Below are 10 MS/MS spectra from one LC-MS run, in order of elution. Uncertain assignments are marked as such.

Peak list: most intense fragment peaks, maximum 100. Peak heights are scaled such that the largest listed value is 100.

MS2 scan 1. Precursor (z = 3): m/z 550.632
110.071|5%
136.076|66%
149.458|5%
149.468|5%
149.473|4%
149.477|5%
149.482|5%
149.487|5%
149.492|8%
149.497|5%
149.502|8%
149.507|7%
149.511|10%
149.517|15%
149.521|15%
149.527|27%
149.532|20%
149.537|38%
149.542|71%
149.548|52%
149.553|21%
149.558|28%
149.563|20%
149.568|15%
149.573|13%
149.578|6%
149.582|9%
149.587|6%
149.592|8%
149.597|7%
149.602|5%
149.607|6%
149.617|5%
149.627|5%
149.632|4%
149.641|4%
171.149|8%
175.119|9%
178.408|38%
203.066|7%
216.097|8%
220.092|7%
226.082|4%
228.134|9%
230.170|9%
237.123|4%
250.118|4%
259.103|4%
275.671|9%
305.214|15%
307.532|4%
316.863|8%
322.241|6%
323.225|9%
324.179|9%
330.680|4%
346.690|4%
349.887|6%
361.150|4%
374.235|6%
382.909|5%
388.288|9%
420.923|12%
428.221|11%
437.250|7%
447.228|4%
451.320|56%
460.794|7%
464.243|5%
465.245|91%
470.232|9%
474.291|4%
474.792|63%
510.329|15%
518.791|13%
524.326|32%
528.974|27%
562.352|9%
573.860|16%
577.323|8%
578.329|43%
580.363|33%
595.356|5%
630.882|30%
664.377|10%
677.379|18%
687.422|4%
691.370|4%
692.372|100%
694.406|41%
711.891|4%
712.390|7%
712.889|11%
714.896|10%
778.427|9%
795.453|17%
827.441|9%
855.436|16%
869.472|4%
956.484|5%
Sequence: [+304.2071]-C[+57.0215]INYTNEK[+304.2071] - 99%
Explained intensity: 36%
Order not shown by the fragments: none
Marked peaks: 136.076 -> immonium Y, 305.214 -> whole tag, 437.250 -> a1, 451.320 -> y1, 465.245 -> b1, 562.352 -> y2-H2O, 578.329 -> b2, 580.363 -> y2, 664.377 -> a3, 677.379 -> y3-NH3, 692.372 -> b3, 694.406 -> y3, 778.427 -> y4-NH3, 795.453 -> y4, 827.441 -> a4, 855.436 -> b4, 956.484 -> b5

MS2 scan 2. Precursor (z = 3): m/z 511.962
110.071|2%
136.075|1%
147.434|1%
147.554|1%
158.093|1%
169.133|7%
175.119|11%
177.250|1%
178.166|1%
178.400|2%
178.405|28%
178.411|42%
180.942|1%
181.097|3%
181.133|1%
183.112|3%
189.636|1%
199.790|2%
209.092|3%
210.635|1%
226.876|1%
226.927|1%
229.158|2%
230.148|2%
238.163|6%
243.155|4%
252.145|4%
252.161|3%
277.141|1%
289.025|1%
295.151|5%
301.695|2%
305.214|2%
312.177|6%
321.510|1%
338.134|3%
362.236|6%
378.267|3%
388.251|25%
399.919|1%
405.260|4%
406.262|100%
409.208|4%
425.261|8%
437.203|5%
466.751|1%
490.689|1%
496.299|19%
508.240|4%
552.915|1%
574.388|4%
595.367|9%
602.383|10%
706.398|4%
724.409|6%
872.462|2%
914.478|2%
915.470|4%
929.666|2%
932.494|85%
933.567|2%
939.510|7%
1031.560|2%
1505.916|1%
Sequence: [+304.2071]-TPVE[-18.0106]PEVAIHR - 75% / [+304.2071]-TPVEPE[-18.0106]VAIHR - 5% / [+304.2071]-TPVPE[-18.0106]EVAIHR - 5%
Marked peaks for the first candidate: 110.071 -> immonium H, 158.093 -> y1-NH3, 175.119 -> y1, 181.097 -> internal E[-18.0106]P-CO, 209.092 -> internal E[-18.0106]P, 295.151 -> y2-NH3, 305.214 -> whole tag, 312.177 -> y2, 338.134 -> internal E[-18.0106]PE, 378.267 -> a1, 406.262 -> b1, 425.261 -> y3, 437.203 -> internal VE[-18.0106]PE, 466.751 -> y8(2+), 496.299 -> y4, 574.388 -> a3, 595.367 -> y5, 602.383 -> b3, 706.398 -> y6-H2O, 724.409 -> y6, 914.478 -> y8-H2O, 915.470 -> y8-NH3, 932.494 -> y8, 939.510 -> b6, 1031.560 -> y9

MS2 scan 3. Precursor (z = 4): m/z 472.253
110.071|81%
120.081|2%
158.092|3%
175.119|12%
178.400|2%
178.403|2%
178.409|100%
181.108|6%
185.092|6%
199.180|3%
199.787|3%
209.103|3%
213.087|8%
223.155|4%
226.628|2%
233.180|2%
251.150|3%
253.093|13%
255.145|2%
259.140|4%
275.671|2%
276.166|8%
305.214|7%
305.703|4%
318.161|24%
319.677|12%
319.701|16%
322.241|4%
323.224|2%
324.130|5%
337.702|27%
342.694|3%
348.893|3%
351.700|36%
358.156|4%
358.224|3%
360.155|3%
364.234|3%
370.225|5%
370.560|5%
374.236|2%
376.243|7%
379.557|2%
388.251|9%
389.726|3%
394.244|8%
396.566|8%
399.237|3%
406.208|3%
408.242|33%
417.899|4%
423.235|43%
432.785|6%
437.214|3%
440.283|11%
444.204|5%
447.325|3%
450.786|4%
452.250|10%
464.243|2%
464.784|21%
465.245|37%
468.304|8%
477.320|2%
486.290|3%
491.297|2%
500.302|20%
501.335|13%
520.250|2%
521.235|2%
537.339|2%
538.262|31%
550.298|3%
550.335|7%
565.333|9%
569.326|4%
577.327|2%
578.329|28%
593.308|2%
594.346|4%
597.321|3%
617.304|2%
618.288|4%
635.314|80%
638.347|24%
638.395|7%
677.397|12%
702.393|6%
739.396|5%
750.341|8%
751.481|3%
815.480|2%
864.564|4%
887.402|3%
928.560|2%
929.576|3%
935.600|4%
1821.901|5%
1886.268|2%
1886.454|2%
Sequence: [+304.2071]-M[+15.9949]IHLLAHDPDFTR - 99%
Explained intensity: 57%
Order not shown by the fragments: none
Marked peaks: 110.071 -> immonium H, 120.081 -> immonium F, 158.092 -> y1-NH3, 175.119 -> y1, 181.108 -> internal AH-CO, 185.092 -> internal DP-CO, 209.103 -> internal AH, 213.087 -> internal DP, 223.155 -> internal IH-CO, 251.150 -> internal IH, 253.093 -> internal HD, 259.140 -> y2-NH3, 276.166 -> y2, 305.214 -> whole tag, 318.161 -> y5(2+), 324.130 -> internal AHD, 342.694 -> b3-H2O(2+), 351.700 -> b3(2+), 360.155 -> internal PDF, 364.234 -> internal IHL, 379.557 -> b7(3+), 399.237 -> b4-H2O(2+), 406.208 -> y3-NH3, 408.242 -> b4(2+), 417.899 -> b8(3+), 423.235 -> y3, 437.214 -> internal LAHD, 444.204 -> y7(2+), 452.250 -> b1, 464.784 -> b5(2+), 477.320 -> internal IHLL, 491.297 -> b6-H2O(2+), 500.302 -> b6(2+), 501.335 -> b2-CH4SO, 520.250 -> y4-H2O, 521.235 -> y4-NH3, 537.339 -> a2, 538.262 -> y4, 565.333 -> b2, 617.304 -> y5-H2O, 618.288 -> y5-NH3, 635.314 -> y5, 638.395 -> b3-CH4SO, 702.393 -> b3, 750.341 -> y6, 751.481 -> b4-CH4SO, 815.480 -> b4, 864.564 -> b5-CH4SO, 887.402 -> y7, 928.560 -> b5, 935.600 -> b6-CH4SO

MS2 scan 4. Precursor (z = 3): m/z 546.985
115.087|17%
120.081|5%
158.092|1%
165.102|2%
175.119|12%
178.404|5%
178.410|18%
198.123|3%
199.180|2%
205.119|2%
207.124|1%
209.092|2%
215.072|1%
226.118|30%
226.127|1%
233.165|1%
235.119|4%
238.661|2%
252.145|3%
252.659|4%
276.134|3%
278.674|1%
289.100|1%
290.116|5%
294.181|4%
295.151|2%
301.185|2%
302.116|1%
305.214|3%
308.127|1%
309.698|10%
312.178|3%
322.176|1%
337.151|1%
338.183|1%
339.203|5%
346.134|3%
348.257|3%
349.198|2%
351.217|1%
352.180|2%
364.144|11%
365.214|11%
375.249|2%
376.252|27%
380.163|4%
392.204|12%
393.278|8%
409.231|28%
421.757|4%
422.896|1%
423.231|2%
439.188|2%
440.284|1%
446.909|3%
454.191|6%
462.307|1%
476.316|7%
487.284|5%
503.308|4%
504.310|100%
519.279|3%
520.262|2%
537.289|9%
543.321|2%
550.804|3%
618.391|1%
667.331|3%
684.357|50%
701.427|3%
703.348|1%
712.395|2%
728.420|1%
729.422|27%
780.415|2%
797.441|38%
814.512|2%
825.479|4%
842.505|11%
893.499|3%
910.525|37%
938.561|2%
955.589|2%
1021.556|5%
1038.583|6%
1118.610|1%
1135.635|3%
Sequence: [+304.2071]-AQPQLIFQPHR - 99%
Explained intensity: 74%
Order not shown by the fragments: none
Marked peaks: 120.081 -> immonium F, 158.092 -> y1-NH3, 175.119 -> y1, 198.123 -> internal QP-CO, 205.119 -> y3(2+), 207.124 -> internal PH-CO, 226.118 -> internal QP, 235.119 -> internal PH, 276.134 -> internal FQ, 295.151 -> y2-NH3, 305.214 -> whole tag, 312.178 -> y2, 339.203 -> internal PQL, 348.257 -> a1, 376.252 -> b1, 392.204 -> y3-NH3, 409.231 -> y3, 476.316 -> a2, 487.284 -> b2-NH3, 504.310 -> b2, 519.279 -> y4-H2O, 520.262 -> y4-NH3, 537.289 -> y4, 667.331 -> y5-NH3, 684.357 -> y5, 701.427 -> a4, 712.395 -> b4-NH3, 729.422 -> b4, 780.415 -> y6-NH3, 797.441 -> y6, 814.512 -> a5, 825.479 -> b5-NH3, 842.505 -> b5, 893.499 -> y7-NH3, 910.525 -> y7, 938.561 -> b6-NH3, 955.589 -> b6, 1021.556 -> y8-NH3, 1038.583 -> y8, 1118.610 -> y9-NH3, 1135.635 -> y9

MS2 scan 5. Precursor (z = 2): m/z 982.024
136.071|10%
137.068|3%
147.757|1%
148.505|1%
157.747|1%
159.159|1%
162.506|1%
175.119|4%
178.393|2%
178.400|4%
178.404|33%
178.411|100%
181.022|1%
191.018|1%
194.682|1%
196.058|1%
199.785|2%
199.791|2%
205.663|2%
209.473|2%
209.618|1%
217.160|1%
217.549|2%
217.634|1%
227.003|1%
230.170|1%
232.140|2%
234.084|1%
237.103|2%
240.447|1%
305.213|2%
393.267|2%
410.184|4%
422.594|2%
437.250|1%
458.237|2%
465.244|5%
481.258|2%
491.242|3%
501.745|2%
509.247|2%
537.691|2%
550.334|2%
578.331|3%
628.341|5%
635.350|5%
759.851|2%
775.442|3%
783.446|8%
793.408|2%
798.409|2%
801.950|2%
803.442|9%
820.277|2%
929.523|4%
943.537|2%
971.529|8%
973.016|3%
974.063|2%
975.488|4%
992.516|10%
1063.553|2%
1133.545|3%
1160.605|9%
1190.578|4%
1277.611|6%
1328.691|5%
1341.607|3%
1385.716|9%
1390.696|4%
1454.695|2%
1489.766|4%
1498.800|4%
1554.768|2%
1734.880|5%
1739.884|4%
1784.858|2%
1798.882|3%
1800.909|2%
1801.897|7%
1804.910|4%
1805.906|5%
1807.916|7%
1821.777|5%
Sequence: [+304.2071]-C[+57.0215]LGPAPAPPGPVSPEGR - 99%
Explained intensity: 24%
Order not shown by the fragments: P4-A5, G10-S13, P14-E15
Marked peaks: 175.119 -> y1, 232.140 -> y2, 305.213 -> whole tag, 437.250 -> a1, 458.237 -> y4, 465.244 -> b1, 550.334 -> a2, 578.331 -> b2, 635.350 -> b3, 775.442 -> a5, 798.409 -> y8, 803.442 -> b5, 943.537 -> a7, 971.529 -> b7, 973.016 -> precursor-H2O(2+), 975.488 -> y10-NH3, 992.516 -> y10, 1063.553 -> y11, 1160.605 -> y12, 1328.691 -> y14, 1385.716 -> y15, 1498.800 -> y16

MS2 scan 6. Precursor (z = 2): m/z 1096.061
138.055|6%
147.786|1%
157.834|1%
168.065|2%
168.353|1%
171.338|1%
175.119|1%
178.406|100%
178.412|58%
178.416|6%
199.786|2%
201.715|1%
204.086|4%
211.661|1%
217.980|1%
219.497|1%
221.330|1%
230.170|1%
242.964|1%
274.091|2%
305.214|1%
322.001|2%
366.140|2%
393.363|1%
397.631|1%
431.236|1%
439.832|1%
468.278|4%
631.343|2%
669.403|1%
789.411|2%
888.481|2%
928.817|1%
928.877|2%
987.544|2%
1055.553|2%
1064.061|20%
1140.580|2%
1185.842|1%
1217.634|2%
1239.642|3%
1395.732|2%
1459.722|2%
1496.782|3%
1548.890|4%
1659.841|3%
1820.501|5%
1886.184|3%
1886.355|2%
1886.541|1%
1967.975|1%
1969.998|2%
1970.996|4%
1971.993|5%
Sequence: [+304.2071]-YYTGVVNNNEM[+15.9949]VALQR - 85% / other - 15%
Explained intensity: 17%
Order not shown by the fragments: N7-Q15
Marked peaks: 175.119 -> y1, 305.214 -> whole tag, 468.278 -> b1, 631.343 -> b2, 669.403 -> y6-CH4SO, 789.411 -> b4, 888.481 -> b5, 987.544 -> b6, 1064.061 -> precursor-CH4SO(2+), 1140.580 -> y10-CH4SO, 1239.642 -> y11-CH4SO, 1395.732 -> y13-CH4SO, 1459.722 -> y13, 1496.782 -> y14-CH4SO, 1659.841 -> y15-CH4SO

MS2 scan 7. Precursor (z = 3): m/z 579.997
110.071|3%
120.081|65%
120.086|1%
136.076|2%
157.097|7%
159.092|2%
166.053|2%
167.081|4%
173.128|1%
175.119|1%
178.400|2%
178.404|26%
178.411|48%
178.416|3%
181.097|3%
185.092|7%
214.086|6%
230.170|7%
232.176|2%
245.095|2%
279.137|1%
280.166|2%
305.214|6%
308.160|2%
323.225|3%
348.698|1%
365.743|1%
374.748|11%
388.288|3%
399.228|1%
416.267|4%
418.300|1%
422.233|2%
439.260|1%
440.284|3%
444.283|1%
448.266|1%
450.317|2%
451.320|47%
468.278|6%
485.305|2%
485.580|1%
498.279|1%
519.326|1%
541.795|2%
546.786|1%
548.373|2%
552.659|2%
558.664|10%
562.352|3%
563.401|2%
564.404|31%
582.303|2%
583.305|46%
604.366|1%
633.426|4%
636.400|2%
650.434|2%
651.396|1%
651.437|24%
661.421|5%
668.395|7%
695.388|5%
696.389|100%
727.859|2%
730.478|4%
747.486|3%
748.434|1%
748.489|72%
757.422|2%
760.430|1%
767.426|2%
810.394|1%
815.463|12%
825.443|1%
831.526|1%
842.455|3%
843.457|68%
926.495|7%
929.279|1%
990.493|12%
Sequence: [+304.2071]-YDLFM[+15.9949]PSLK[+304.2071] - 90% / [+304.2071]-YDIFM[+15.9949]PSLK[+304.2071] - 5%
Explained intensity: 76%
Order not shown by the fragments: none
Marked peaks for the first candidate: 120.081 -> immonium F, 136.076 -> immonium Y, 157.097 -> internal PS-CO, 167.081 -> internal PS-H2O, 185.092 -> internal PS, 245.095 -> internal M[+15.9949]P, 305.214 -> whole tag, 365.743 -> y4-H2O(2+), 374.748 -> y4(2+), 416.267 -> y5-CH4SO(2+), 439.260 -> y5-H2O(2+), 440.284 -> a1, 448.266 -> y5(2+), 451.320 -> y1, 468.278 -> b1, 558.664 -> precursor-CH4SO(3+), 564.404 -> y2, 583.305 -> b2, 633.426 -> y3-H2O, 651.437 -> y3, 668.395 -> a3, 696.389 -> b3, 730.478 -> y4-H2O, 748.489 -> y4, 815.463 -> a4, 825.443 -> b4-H2O, 831.526 -> y5-CH4SO, 843.457 -> b4, 926.495 -> b5-CH4SO, 990.493 -> b5

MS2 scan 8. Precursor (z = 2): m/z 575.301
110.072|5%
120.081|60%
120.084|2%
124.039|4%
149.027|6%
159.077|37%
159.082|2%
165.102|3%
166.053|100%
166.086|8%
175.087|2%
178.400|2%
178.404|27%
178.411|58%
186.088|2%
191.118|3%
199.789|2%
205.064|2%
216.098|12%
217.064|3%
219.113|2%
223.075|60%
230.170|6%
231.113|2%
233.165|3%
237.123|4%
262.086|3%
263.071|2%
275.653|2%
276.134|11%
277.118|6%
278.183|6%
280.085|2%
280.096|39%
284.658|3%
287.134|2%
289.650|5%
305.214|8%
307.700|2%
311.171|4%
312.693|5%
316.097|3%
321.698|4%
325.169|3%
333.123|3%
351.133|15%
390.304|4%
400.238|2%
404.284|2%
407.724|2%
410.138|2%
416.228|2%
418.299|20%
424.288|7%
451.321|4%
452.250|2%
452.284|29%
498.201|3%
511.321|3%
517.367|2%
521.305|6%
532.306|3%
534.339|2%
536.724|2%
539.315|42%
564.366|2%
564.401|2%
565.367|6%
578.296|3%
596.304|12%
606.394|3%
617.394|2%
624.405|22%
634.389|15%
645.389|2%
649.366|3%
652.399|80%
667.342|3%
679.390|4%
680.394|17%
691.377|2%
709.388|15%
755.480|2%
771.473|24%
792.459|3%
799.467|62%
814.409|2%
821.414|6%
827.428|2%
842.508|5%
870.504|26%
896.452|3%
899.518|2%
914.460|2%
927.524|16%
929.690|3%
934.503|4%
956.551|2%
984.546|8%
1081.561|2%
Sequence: [+304.2071]-FSLFAGGM[+15.9949] - 99%
Explained intensity: 68%
Order not shown by the fragments: none
Marked peaks: 120.081 -> immonium F, 159.077 -> y2-CH4SO, 166.053 -> y1, 186.088 -> internal AGG, 191.118 -> internal FA-CO, 205.064 -> y2-H2O, 216.098 -> y3-CH4SO, 219.113 -> internal FA, 223.075 -> y2, 262.086 -> y3-H2O, 276.134 -> internal FAG, 280.096 -> y3, 287.134 -> y4-CH4SO, 305.214 -> whole tag, 333.123 -> y4-H2O, 351.133 -> y4, 424.288 -> a1, 452.284 -> b1, 498.201 -> y5, 511.321 -> a2, 521.305 -> b2-H2O, 539.315 -> b2, 624.405 -> a3, 634.389 -> b3-H2O, 652.399 -> b3, 771.473 -> a4, 799.467 -> b4, 842.508 -> a5, 870.504 -> b5, 927.524 -> b6, 956.551 -> a7, 984.546 -> b7

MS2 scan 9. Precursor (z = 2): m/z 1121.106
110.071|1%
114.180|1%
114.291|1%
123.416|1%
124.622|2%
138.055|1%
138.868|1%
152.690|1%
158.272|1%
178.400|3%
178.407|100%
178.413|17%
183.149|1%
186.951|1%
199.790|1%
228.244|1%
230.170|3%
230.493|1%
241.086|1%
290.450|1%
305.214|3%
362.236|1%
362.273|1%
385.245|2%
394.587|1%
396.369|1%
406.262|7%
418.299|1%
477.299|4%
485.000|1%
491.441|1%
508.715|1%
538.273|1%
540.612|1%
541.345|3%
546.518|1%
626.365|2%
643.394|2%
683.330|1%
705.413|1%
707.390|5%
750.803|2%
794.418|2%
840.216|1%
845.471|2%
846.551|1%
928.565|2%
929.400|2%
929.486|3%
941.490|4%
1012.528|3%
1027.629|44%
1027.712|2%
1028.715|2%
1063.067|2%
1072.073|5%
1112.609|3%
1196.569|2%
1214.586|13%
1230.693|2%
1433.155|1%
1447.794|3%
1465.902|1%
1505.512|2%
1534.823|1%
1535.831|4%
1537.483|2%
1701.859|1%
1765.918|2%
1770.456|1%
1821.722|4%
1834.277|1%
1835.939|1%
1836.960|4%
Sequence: [+304.2071]-TATESFASDPILYRPVAV - 99%
Explained intensity: 32%
Order not shown by the fragments: T3-E4, S8-D9, P10-Y13, P15-V18
Marked peaks: 305.214 -> whole tag, 385.245 -> y4, 406.262 -> b1, 477.299 -> b2, 541.345 -> y5, 643.394 -> internal PILYR, 707.390 -> b4, 794.418 -> b5, 941.490 -> b6, 1012.528 -> b7, 1027.629 -> y9, 1196.569 -> b9-H2O, 1214.586 -> b9, 1447.794 -> y13, 1534.823 -> y14, 1835.939 -> y17

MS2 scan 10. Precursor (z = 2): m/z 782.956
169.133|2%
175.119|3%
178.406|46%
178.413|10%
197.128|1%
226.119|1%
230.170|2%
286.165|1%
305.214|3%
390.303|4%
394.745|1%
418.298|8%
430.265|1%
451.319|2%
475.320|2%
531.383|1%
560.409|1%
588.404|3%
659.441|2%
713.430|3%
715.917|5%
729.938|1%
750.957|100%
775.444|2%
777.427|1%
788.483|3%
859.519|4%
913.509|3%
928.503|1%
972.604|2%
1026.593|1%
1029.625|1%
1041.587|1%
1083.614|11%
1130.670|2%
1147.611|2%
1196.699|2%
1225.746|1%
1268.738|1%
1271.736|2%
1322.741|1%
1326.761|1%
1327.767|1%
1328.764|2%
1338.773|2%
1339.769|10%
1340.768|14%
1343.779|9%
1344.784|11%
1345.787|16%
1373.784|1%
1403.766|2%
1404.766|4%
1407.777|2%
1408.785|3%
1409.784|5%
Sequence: [+304.2071]-IGLAEALGTLM[+15.9949]R - 90%
Explained intensity: 49%
Order not shown by the fragments: L10-M11
Marked peaks: 175.119 -> y1, 305.214 -> whole tag, 390.303 -> a1, 418.298 -> b1, 475.320 -> b2, 560.409 -> a3, 588.404 -> b3, 659.441 -> b4, 713.430 -> y7-CH4SO, 750.957 -> precursor-CH4SO(2+), 777.427 -> y7, 788.483 -> b5, 859.519 -> b6, 913.509 -> y9-CH4SO, 972.604 -> b7, 1026.593 -> y10-CH4SO, 1029.625 -> b8, 1083.614 -> y11-CH4SO, 1130.670 -> b9, 1147.611 -> y11, 1225.746 -> b10-H2O

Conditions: Taxonomy: Homo sapiens. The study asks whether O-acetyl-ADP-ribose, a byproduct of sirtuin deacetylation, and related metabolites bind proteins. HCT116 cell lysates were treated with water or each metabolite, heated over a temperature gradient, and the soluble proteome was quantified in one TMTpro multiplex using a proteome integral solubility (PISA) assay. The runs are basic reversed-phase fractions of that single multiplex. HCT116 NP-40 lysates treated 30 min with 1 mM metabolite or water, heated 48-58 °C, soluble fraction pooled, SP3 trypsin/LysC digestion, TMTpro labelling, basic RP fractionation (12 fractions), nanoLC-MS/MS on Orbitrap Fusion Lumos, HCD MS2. Protease used: trypsin. Run on Orbitrap Fusion Lumos, fragmented with HCD.